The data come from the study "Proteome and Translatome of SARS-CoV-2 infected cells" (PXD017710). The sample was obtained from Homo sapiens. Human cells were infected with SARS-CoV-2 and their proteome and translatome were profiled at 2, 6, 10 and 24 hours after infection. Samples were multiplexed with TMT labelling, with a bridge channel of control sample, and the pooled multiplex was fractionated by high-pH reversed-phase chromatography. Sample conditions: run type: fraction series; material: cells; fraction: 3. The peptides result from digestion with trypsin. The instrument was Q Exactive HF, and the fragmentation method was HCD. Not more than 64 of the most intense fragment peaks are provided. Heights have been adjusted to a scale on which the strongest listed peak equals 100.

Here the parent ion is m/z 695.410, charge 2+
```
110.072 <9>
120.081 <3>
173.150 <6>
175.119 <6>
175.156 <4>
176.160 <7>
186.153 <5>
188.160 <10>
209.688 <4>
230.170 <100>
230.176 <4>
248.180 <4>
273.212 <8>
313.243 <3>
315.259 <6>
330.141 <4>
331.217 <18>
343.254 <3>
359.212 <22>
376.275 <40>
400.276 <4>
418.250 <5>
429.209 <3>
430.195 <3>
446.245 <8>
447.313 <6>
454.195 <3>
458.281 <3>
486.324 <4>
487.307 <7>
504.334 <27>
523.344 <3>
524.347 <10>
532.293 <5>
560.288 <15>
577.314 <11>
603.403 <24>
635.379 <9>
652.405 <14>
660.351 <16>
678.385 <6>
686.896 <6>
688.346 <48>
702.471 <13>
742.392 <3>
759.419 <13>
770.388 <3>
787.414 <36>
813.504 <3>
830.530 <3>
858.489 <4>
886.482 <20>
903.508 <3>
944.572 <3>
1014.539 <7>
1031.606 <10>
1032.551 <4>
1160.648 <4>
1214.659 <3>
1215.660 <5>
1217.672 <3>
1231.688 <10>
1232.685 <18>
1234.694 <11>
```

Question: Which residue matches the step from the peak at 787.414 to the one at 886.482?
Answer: The gap amounts to 99.068; the matching residue is valine (V) at residue mass 99.068.

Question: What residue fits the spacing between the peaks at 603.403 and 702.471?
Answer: The difference is 99.068, which corresponds to valine (V), residue mass 99.068.

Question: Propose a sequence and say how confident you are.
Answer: (tmt)-ESNQVVQK(tmt) [99%]

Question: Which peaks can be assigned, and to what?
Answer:
- intact tag, 230.170
- internal SNQ, 330.141
- a1, 331.217
- b1, 359.212
- y1, 376.275
- a2, 418.250
- internal SNQV, 429.209
- b2, 446.245
- y2-H2O, 486.324
- y2-NH3, 487.307
- y2, 504.334
- a3, 532.293
- b3, 560.288
- y3, 603.403
- a4, 660.351
- p-NH3++, 686.896
- b4, 688.346
- y4, 702.471
- a5, 759.419
- b5-NH3, 770.388
- b5, 787.414
- y5-NH3, 813.504
- y5, 830.530
- a6, 858.489
- b6, 886.482
- y6, 944.572
- b7, 1014.539
- y7, 1031.606